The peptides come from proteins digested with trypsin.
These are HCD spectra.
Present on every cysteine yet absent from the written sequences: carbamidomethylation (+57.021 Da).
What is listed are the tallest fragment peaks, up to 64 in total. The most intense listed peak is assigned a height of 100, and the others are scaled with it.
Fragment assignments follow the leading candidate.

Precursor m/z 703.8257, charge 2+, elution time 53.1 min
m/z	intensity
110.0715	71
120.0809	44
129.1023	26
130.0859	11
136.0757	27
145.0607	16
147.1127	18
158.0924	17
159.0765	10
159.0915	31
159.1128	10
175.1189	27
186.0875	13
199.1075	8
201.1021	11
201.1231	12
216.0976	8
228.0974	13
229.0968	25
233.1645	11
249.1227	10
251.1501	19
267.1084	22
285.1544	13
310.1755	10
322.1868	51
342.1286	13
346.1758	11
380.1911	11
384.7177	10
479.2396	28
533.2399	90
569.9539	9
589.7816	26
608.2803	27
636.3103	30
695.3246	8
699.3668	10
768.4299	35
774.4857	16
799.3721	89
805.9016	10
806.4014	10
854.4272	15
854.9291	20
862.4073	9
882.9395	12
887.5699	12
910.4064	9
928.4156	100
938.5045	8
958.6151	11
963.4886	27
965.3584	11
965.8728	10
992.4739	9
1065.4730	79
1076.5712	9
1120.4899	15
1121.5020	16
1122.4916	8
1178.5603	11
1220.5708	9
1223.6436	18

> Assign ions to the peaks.
H immonium 110.0715
F immonium 120.0809
Y immonium 136.0757
y1-17 158.0924
W immonium 159.0915
y1 175.1189
GQ internal 186.0875
a1 201.1021
b1 229.0968
IH internal 251.1501
HE internal 267.1084
y2 322.1868
IHE internal 380.1911
b3 479.2396
y8^2 533.2399
y9^2 589.7816
b4 608.2803
y5 636.3103
y6 799.3721
y7-18 910.4064
y7 928.4156
y8 1065.4730
y9 1178.5603

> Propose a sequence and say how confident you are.
[Acetyl]-WIHEYGQEFR
Est. probability: 99%
Other possibilities: none in contention